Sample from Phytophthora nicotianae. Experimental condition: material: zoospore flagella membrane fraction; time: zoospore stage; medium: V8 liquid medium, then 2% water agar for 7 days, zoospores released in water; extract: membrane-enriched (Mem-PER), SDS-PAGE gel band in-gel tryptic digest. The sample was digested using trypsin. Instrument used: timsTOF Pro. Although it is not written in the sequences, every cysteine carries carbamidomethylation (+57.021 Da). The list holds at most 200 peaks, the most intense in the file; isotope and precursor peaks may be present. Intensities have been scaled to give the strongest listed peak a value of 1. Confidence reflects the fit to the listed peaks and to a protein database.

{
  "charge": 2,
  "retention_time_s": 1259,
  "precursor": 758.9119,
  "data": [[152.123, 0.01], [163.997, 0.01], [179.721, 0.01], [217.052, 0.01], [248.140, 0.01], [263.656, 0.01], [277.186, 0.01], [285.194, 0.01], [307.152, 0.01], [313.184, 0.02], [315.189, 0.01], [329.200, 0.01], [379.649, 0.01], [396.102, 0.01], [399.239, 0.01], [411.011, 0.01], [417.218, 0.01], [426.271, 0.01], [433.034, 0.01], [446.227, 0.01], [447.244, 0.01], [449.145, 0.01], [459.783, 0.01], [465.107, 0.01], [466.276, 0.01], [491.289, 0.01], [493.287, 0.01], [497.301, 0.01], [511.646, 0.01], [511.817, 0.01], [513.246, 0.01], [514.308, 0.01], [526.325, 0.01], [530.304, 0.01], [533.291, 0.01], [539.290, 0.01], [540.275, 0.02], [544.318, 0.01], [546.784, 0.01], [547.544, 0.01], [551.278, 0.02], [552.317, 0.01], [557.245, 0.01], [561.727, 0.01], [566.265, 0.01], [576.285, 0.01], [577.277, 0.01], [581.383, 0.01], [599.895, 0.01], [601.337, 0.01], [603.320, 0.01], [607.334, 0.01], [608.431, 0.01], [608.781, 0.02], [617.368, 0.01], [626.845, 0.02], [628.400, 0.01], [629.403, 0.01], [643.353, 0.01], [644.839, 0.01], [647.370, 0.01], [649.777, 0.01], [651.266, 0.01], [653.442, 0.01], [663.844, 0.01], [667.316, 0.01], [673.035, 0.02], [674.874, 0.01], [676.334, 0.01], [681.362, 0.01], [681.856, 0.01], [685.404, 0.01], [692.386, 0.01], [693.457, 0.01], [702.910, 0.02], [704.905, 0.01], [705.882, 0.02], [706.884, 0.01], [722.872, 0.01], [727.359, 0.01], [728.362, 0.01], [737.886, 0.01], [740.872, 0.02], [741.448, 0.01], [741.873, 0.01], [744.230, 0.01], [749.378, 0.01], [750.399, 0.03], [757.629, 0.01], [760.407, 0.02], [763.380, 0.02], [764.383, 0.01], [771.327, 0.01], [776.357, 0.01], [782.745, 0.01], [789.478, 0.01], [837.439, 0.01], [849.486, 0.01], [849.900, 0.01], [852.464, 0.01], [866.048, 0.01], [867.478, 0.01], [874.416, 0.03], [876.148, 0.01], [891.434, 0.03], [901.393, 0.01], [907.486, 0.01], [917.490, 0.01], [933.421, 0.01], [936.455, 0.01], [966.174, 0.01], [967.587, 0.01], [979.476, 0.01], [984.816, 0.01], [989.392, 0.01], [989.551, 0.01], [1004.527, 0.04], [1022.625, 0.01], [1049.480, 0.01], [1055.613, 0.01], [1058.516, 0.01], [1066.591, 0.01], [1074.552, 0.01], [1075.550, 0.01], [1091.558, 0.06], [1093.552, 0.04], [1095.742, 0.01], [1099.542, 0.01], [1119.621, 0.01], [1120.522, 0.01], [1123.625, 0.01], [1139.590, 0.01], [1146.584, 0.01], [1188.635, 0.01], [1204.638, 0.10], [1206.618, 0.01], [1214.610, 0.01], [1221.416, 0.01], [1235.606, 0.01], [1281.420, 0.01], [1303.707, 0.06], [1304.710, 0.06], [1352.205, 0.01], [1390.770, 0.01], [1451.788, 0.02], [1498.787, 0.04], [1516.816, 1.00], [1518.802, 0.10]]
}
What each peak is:
m/z 285.194: a3
m/z 313.184: b3
m/z 426.271: b4
m/z 446.227: y8 2+
m/z 533.291: b10 2+
m/z 539.290: y5
m/z 643.353: y12-H2O 2+
m/z 676.334: y6
m/z 750.399: precursor-NH3 2+
m/z 763.380: y7
m/z 764.383: y7 M+1
m/z 874.416: y8-NH3
m/z 891.434: y8
m/z 1004.527: y9
m/z 1091.558: y10
m/z 1204.638: y11
m/z 1303.707: y12
m/z 1304.710: y12 M+1
m/z 1516.816: precursor
Putative IDs:
#1 NVVISLQSHSGFTK | 90%
Chemical formula: C67H109N19O21 | Error: +3.1 ppm | Backbone bonds with an ion: 9 of 13 | Order taken from the database: N1-V2, G11-K14